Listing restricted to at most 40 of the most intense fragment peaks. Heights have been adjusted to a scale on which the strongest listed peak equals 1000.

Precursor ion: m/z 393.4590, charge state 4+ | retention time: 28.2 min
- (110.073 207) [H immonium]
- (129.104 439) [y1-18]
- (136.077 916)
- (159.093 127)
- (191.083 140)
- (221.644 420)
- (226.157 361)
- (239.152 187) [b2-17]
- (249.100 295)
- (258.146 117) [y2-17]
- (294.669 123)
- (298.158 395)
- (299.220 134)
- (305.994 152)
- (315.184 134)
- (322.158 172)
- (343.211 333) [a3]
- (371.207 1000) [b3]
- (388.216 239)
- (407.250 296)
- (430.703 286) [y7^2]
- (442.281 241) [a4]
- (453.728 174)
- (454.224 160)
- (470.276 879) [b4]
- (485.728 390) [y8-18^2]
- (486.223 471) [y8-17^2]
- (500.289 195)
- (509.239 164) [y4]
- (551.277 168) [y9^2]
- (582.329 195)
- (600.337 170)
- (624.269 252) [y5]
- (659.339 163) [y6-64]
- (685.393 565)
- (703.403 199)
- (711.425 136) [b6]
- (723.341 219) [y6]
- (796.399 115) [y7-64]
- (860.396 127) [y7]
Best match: VRDVLQHVDSM(ox)QK, firm
Elemental formula: C65H111N21O22S
Bond coverage: 6 of 12
Organism: Homo sapiens
Precursor neutral mass: 1569.807 Da
Order taken from the database: V1-D3, L5-Q6, S10-K13

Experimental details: Sample species: Homo sapiens. How were the ions fragmented? By HCD.